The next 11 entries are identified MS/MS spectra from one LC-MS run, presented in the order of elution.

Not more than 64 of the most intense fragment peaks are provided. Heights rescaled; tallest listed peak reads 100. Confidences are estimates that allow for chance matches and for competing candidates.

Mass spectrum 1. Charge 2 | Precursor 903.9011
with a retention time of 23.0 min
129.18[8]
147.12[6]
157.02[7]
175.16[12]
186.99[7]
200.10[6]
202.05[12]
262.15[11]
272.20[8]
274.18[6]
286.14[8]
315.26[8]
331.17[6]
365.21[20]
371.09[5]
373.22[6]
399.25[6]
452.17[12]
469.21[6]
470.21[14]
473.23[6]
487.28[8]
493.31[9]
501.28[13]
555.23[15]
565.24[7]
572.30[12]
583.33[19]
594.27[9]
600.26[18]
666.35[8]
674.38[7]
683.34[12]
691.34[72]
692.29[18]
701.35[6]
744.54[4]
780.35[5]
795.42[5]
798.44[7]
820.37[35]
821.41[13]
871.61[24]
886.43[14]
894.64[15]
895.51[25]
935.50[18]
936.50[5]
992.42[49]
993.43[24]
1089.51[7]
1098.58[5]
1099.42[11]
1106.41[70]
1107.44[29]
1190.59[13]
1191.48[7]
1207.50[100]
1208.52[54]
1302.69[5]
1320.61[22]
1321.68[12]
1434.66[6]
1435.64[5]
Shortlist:
1. VGESNLTNGDEPTQCSR [90%]
Taxon: Homo sapiens
Labelled peaks: 129.18 a2, 175.16 y1, 262.15 y2, 286.14 b3, 365.21 y3, 373.22 b4, 469.21 b5-H2O, 470.21 b5-NH3, 487.28 b5, 493.31 y4, 572.30 a6, 583.33 b6-NH3, 594.27 y5, 600.26 b6, 674.38 y6-NH3, 683.34 b7-H2O, 691.34 y6, 692.29 y6 M+1, 701.35 b7, 798.44 b8-NH3, 820.37 y7, 821.41 y7 M+1, 935.50 y8, 936.50 y8 M+1, 992.42 y9, 993.43 y9 M+1, 1089.51 y10-NH3, 1098.58 b11-H2O, 1099.42 b11-NH3, 1106.41 y10, 1107.44 y10 M+1, 1207.50 y11, 1208.52 y11 M+1, 1302.69 y12-H2O, 1320.61 y12, 1321.68 y12 M+1, 1434.66 y13, 1435.64 y13 M+1

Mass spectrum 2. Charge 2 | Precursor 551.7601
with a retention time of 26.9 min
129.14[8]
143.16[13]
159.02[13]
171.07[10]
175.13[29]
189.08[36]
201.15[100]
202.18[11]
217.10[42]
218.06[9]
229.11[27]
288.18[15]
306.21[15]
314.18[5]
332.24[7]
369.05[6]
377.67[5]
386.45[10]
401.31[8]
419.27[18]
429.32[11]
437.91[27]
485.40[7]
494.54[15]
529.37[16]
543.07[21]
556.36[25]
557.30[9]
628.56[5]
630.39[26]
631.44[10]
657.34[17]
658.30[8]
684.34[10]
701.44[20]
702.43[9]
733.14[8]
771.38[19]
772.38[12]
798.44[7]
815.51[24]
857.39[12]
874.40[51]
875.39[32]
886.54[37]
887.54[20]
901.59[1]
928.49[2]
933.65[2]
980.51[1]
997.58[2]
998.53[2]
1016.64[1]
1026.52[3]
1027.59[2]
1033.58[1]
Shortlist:
1. DLCNTHLMR [90%]
Taxon: Homo sapiens
Labelled peaks: 175.13 y1, 201.15 a2, 229.11 b2, 288.18 y2-H2O, 306.21 y2, 314.18 b3-H2O, 332.24 b3, 386.45 y6 2+, 401.31 y3-H2O, 419.27 y3, 437.91 y7 2+, 485.40 y8-H2O 2+, 494.54 y8 2+, 543.07 parent-H2O 2+, 556.36 y4, 557.30 y4 M+1, 657.34 y5, 658.30 y5 M+1, 684.34 b6, 771.38 y6, 772.38 y6 M+1, 857.39 y7-NH3, 874.40 y7, 875.39 y7 M+1, 928.49 b8

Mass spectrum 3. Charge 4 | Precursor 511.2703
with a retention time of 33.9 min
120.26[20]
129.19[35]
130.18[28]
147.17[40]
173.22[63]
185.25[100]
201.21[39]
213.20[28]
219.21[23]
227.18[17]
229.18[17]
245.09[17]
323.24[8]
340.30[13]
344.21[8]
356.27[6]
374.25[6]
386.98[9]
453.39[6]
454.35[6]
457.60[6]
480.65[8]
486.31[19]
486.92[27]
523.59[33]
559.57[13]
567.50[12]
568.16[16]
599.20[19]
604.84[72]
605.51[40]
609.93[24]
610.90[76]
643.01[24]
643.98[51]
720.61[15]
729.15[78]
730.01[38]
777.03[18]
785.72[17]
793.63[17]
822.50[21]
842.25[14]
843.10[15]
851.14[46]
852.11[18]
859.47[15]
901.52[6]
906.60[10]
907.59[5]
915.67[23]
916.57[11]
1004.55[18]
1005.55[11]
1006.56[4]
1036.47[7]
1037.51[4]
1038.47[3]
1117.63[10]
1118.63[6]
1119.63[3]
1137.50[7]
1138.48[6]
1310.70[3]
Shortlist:
1. IVEDEPNKICEADRVAIK [90%]
Taxon: Homo sapiens
Labelled peaks: 129.19 y1-H2O, 147.17 y1, 185.25 a2, 213.20 b2, 229.18 b4 2+, 386.98 y7 2+, 559.57 y10 2+, 610.90 y16 3+, 643.98 y17 3+, 729.15 y13 2+ or b13 2+, 793.63 y14 2+, 851.14 y15 2+, 901.52 y8, 906.60 y16-H2O 2+, 915.67 y16 2+, 1004.55 y9, 1005.55 y9 M+1, 1117.63 y10, 1118.63 y10 M+1

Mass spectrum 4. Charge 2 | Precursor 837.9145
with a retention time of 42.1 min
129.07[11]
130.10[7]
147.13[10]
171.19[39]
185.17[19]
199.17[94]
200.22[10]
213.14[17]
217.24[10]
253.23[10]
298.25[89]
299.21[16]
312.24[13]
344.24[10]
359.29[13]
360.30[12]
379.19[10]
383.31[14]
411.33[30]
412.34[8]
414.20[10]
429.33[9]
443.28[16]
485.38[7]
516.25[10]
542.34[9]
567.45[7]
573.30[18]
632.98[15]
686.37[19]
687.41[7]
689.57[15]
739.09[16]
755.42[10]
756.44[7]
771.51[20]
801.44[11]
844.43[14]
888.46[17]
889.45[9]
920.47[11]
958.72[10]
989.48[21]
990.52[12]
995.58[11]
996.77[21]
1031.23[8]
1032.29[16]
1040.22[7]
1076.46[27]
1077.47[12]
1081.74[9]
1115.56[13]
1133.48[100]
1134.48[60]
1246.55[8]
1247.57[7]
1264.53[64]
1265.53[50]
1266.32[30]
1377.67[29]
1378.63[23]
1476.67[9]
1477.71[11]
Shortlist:
1. VVVLMGSTSDLGHCEK [90%]
Taxon: Homo sapiens
Labelled peaks: 129.07 y1-H2O, 147.13 y1, 171.19 a2, 199.17 b2, 298.25 b3, 379.19 y3, 383.31 a4, 411.33 b4, 412.34 b4 M+1, 516.25 y4, 542.34 b5, 567.45 y11 2+, 573.30 y5, 632.98 y12 2+, 686.37 y6 or b7, 689.57 y13 2+, 739.09 y14 2+, 801.44 y7, 888.46 y8, 889.45 y8 M+1, 989.48 y9 or b10, 1076.46 y10, 1077.47 y10 M+1, 1115.56 y11-H2O, 1133.48 y11, 1134.48 y11 M+1, 1246.55 y12-H2O, 1264.53 y12, 1265.53 y12 M+1, 1377.67 y13, 1378.63 y13 M+1, 1476.67 y14

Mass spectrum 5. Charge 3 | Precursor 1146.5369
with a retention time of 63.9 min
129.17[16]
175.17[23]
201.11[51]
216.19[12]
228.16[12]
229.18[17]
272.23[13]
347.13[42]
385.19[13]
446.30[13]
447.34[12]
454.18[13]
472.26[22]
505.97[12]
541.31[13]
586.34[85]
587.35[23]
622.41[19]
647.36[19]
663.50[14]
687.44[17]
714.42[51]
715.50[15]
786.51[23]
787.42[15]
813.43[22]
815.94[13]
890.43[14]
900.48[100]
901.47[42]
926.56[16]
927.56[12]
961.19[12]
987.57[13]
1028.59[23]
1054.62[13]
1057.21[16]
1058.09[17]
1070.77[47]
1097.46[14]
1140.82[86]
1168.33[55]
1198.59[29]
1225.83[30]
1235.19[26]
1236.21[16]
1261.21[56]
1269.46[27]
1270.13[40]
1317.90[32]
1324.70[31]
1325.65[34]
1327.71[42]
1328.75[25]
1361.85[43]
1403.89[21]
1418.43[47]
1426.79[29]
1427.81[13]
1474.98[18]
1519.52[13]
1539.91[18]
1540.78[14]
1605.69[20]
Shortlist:
1. DISSSLNSLADSNAREFEEESKQPGVSEQQR [90%]
Bonds covered: 14 of 30
Taxon: Homo sapiens
Labelled peaks: 175.17 y1, 201.11 a2, 216.19 y3 2+, 229.18 b2, 385.19 b4-H2O, 472.26 b5-H2O, 622.41 y11 2+, 647.36 y5, 786.51 y7-NH3 or b8-H2O, 815.94 y14 2+, 900.48 y8, 901.47 y8 M+1, 1028.59 y9, 1070.77 y29 3+, 1140.82 parent-H2O 3+, 1168.33 y20 2+, 1225.83 y21 2+, 1261.21 y22 2+, 1269.46 b23 2+, 1317.90 y23 2+, 1418.43 y25 2+, 1474.98 y26 2+, 1605.69 y29 2+

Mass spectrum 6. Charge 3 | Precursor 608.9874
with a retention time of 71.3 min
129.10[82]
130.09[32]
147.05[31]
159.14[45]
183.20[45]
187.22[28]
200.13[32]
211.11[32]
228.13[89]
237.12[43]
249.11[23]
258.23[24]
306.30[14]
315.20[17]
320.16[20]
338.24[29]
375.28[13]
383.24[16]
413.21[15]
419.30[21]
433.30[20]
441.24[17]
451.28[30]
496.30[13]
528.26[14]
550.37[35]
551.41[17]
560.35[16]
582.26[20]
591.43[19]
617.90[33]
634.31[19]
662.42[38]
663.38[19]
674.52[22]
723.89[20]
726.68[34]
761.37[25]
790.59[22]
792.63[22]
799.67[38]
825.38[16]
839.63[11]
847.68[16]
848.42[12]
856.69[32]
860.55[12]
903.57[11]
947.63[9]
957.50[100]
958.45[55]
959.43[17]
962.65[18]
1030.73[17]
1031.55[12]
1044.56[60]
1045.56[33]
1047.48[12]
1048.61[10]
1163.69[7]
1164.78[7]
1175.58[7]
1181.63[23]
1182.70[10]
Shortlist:
1. LNLSCIHSPVVNELMR [90%]
Taxon: Homo sapiens
Labelled peaks: 200.13 a2, 211.11 b2-NH3, 228.13 b2, 306.30 y2, 419.30 y3, 582.26 b11 2+ or y10-H2O 2+, 591.43 y10 2+, 662.42 y5, 663.38 y5 M+1, 761.37 y6, 790.59 y14-H2O 2+, 799.67 y14 2+, 856.69 y15 2+, 860.55 y7, 957.50 y8, 958.45 y8 M+1, 1044.56 y9, 1045.56 y9 M+1, 1047.48 b10-NH3, 1048.61 b10-NH3 M+1, 1163.69 b11, 1181.63 y10, 1182.70 y10 M+1

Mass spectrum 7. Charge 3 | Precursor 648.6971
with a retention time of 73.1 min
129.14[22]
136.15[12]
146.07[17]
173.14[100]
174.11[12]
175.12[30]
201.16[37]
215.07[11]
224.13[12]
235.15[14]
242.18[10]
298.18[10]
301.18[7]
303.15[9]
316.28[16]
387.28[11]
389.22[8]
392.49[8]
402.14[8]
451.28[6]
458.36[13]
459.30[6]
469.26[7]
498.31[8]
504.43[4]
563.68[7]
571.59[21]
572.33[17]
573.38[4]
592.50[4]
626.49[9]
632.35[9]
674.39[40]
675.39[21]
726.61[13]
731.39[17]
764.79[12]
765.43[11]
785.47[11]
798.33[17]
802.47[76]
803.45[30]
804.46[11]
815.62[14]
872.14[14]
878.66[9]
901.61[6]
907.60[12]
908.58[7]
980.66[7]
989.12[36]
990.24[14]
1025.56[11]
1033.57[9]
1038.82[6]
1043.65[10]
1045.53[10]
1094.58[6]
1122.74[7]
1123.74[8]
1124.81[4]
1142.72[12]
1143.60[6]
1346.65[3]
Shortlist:
1. KFNEIVAPGSVQCLAVLR [90%]
Taxon: Homo sapiens
Labelled peaks: 175.12 y1, 387.28 y3, 451.28 y8 2+, 458.36 y4, 632.35 b5, 674.39 y6, 675.39 y6 M+1, 731.39 b6, 785.47 b7-NH3 or y7-NH3, 802.47 y7 or b7, 901.61 y8, 1025.56 b10-H2O, 1043.65 b10, 1045.53 y10, 1142.72 y11 or b11

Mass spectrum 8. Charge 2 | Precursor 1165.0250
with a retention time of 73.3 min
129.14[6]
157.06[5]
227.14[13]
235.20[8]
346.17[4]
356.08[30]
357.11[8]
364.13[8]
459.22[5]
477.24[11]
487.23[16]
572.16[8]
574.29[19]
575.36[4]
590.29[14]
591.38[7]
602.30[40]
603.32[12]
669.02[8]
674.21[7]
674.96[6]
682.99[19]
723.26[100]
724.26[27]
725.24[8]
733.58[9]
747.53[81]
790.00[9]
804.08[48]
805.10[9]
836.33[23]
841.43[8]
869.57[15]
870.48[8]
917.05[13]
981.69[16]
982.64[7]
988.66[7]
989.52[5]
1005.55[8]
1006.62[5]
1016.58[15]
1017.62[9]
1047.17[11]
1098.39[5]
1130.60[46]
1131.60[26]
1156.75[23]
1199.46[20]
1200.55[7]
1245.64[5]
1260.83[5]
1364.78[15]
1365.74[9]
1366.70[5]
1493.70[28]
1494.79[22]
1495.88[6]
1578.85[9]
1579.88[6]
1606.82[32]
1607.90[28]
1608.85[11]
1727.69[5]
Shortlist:
1. RQMSVPGIFNPHEIPEEMCD [90%]
Taxon: Homo sapiens
Labelled peaks: 129.14 a1, 574.29 a5, 602.30 b5, 603.32 b5 M+1, 682.99 b12 2+, 723.26 y6, 724.26 y6 M+1, 747.53 b13 2+, 804.08 b14 2+, 836.33 y7, 841.43 a8, 869.57 b8, 870.48 b8 M+1, 917.05 b16 2+, 981.69 b17 2+, 988.66 a9, 1016.58 b9, 1017.62 b9 M+1, 1047.17 b18 2+, 1130.60 b10, 1131.60 b10 M+1, 1199.46 y10, 1200.55 y10 M+1, 1364.78 b12, 1365.74 b12 M+1, 1493.70 b13, 1494.79 b13 M+1, 1578.85 a14, 1606.82 b14, 1607.90 b14 M+1, 1727.69 y15

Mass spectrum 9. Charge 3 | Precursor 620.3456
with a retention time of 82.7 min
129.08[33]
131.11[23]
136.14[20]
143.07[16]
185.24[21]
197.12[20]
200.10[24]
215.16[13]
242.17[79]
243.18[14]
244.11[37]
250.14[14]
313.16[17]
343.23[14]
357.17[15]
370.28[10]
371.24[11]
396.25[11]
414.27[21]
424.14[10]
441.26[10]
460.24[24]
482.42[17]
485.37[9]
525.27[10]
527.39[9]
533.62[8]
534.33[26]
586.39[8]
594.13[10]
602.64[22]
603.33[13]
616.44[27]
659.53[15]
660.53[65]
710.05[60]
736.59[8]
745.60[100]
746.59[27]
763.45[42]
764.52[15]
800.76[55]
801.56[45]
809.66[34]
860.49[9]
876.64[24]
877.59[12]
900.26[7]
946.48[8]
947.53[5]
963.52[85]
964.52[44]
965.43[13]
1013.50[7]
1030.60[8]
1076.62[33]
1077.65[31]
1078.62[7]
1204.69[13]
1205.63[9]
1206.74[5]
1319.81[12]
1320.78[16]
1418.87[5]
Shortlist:
1. GALQAVDQLSLFRPLCK [90%]
Taxon: Homo sapiens
Labelled peaks: 129.08 b2, 242.17 b3, 250.14 y2, 370.28 b4, 424.14 b5-NH3, 441.26 b5, 460.24 y4, 482.42 y8 2+, 603.33 y10 2+, 616.44 y5, 660.53 y11 2+, 710.05 y12 2+, 736.59 y13-H2O 2+, 745.60 y13 2+, 763.45 y6, 764.52 y6 M+1, 809.66 y14 2+, 876.64 y7, 877.59 y7 M+1, 963.52 y8, 964.52 y8 M+1, 1076.62 y9, 1204.69 y10, 1205.63 y10 M+1, 1319.81 y11, 1418.87 y12

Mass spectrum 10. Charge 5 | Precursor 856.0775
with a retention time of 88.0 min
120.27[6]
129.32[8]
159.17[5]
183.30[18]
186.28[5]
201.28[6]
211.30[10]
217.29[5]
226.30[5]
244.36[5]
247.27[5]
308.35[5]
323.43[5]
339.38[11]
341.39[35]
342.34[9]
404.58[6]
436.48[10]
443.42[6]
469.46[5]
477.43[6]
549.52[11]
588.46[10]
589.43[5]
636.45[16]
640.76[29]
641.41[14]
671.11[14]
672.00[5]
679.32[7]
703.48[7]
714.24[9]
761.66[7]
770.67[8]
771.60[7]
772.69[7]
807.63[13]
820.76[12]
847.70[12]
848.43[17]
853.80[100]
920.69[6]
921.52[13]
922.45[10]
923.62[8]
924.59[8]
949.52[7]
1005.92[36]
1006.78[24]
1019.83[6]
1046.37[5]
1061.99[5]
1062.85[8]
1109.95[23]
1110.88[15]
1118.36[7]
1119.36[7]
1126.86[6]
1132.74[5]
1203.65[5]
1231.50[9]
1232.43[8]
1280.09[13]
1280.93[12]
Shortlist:
1. LSSSFGNLDPFGTGQPLPPLQIPQQTAQHSIVLPLKKPPK [90%]
Bonds covered: 12 of 39
Taxon: Homo sapiens
Labelled peaks: 120.27 imm F, 183.30 b2-H2O, 201.28 b2, 244.36 y2, 341.39 y3, 404.58 y7 2+, 469.46 y4, 807.63 y7, 853.80 y23 3+, 920.69 y8, 921.52 b9, 922.45 b9 M+1, 1005.92 y18 2+, 1019.83 y9, 1132.74 y10, 1231.50 y22 2+, 1280.09 y23 2+

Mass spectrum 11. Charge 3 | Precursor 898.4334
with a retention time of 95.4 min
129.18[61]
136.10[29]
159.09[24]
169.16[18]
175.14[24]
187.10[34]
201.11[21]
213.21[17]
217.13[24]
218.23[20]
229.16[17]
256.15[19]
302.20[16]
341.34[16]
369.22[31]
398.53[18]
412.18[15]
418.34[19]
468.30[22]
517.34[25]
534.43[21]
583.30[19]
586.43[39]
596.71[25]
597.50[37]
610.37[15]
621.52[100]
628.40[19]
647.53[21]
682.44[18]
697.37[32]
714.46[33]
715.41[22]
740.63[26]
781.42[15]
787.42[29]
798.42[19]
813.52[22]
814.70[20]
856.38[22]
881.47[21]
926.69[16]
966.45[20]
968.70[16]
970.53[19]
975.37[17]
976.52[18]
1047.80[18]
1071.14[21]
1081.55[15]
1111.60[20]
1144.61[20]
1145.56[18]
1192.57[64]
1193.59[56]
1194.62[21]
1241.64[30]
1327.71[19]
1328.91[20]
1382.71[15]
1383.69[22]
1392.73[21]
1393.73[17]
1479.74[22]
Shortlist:
1. IDATQVEVNPFGETPEGQVVCFDAK [90%]
Taxon: Homo sapiens
Labelled peaks: 129.18 y1-H2O, 229.16 b2, 583.30 y5, 610.37 b6-H2O, 628.40 b6, 647.53 y12 2+, 682.44 y6, 740.63 y14 2+, 781.42 y7, 856.38 b8, 966.45 y9, 970.53 b9, 1192.57 y11, 1193.59 y11 M+1, 1382.71 b13-H2O, 1479.74 y14

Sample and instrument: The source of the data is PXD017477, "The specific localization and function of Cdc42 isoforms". The sample analysed here came from Homo sapiens. The proteins underwent trypsin digestion. Run on Orbitrap Fusion, fragmented with HCD. Low-resolution MS/MS; allow 0.5 m/z on fragment masses.